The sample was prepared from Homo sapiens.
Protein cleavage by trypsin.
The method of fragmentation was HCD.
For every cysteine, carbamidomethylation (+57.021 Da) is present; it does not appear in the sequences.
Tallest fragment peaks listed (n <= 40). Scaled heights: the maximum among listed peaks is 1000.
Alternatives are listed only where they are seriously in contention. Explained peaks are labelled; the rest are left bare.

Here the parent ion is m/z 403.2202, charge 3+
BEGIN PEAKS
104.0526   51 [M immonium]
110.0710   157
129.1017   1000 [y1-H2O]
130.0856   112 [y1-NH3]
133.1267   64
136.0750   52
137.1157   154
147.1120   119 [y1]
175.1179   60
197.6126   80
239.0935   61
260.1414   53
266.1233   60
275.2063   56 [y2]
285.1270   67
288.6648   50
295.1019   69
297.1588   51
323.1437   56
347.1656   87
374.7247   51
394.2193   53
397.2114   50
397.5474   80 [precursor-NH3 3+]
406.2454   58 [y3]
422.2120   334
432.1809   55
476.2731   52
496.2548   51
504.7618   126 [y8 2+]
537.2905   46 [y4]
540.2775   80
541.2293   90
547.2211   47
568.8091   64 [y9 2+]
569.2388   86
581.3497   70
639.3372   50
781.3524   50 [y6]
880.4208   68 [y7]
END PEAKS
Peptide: AKKVEDMMKK
Estimated confidence: very high
Modifications: none
Formula: C51H94N14O15S2
Bond coverage: 8 of 9
Organism: Homo sapiens
Observed mass: 1206.639 Da
Stretches of unproven order: E5-D6